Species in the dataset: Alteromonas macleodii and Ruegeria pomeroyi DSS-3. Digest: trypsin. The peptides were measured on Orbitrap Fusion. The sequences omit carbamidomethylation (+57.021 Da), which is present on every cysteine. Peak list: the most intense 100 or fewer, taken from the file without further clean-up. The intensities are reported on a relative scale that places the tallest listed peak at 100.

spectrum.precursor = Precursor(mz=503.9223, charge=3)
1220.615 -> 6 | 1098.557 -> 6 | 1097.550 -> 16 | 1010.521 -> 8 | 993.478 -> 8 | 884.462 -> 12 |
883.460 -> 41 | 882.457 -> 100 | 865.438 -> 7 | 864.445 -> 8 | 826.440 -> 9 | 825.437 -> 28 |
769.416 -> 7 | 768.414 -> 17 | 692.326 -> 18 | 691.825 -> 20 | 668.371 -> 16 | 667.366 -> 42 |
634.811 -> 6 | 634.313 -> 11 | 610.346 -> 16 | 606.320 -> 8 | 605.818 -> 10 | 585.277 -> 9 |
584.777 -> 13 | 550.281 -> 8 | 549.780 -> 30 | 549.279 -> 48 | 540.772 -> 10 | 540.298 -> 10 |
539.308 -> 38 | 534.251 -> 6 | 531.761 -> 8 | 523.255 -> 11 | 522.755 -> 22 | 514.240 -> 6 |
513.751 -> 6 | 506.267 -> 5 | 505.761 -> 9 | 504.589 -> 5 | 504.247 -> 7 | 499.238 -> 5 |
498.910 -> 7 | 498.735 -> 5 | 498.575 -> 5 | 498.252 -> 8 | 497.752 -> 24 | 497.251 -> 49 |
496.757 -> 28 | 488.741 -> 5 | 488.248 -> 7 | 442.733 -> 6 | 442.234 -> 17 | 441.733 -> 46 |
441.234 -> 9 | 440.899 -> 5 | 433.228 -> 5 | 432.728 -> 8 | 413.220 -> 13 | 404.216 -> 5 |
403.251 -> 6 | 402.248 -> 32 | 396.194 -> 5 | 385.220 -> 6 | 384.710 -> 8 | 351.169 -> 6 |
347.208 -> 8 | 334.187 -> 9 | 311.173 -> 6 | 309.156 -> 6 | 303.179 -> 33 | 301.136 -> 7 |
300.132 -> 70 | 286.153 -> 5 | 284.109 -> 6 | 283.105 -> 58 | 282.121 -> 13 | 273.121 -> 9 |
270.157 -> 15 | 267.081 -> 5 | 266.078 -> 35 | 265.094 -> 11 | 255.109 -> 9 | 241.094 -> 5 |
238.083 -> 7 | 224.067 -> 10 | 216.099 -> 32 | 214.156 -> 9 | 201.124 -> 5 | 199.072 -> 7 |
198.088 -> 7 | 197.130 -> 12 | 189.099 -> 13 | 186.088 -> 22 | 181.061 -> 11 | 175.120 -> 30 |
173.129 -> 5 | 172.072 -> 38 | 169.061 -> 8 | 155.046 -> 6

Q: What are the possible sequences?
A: NGQISQGGTGAHVQR (firm)

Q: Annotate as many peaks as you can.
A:
155.046 → b2-NH3
172.072 → b2
173.129 → int IS-CO
175.120 → y1
186.088 → int GQ
198.088 → int SQ-H2O
201.124 → int IS
216.099 → int SQ
255.109 → int SQG-H2O
270.157 → y4(2+)
273.121 → int SQG
282.121 → b3-H2O
283.105 → b3-NH3
284.109 → b3-NH3 M+1
286.153 → y2-NH3
300.132 → b3
301.136 → b3 M+1
303.179 → y2
334.187 → y6(2+)
384.710 → y7(2+)
385.220 → y3-NH3
396.194 → b4-NH3
402.248 → y3
403.251 → y3 M+1
404.216 → y8-H2O(2+)
413.220 → b4
432.728 → y9-H2O(2+)
433.228 → y9-H2O(2+) M+1
441.733 → y9(2+)
442.234 → y9(2+) M+1
442.733 → y9(2+) M+2
496.757 → y10-H2O(2+)
497.251 → y10-NH3(2+)
497.752 → y10-NH3(2+) M+1
498.252 → y10-NH3(2+) M+2
505.761 → y10(2+)
506.267 → y10(2+) M+1
539.308 → y4
549.279 → y11(2+)
549.780 → y11(2+) M+1
550.281 → y11(2+) M+2
605.818 → y12(2+)
606.320 → y12(2+) M+1
610.346 → y5
667.366 → y6
668.371 → y6 M+1
768.414 → y7
769.416 → y7 M+1
825.437 → y8
826.440 → y8 M+1
864.445 → y9-H2O
882.457 → y9
883.460 → y9 M+1
884.462 → y9 M+2
1010.521 → y10
1097.550 → y11
1098.557 → y11 M+1

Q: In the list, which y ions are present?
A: y1, y2, y3, y4, y5, y6, y7, y8, y9, y10, y11 and y12.

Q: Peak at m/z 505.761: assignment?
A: You are looking at y10(2+) at m/z 505.761, which corresponds to the last 10 residues (QGGTGAHVQR), charge 2+.

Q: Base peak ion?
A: The m/z 882.457 peak is y9, meaning the last 9 residues (GGTGAHVQR), charge 1+.

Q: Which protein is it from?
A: Oxidoreductase, molybdopterin-binding protein (SPO2389, Q5LQU6, Ruegeria pomeroyi), residues 202 to 216.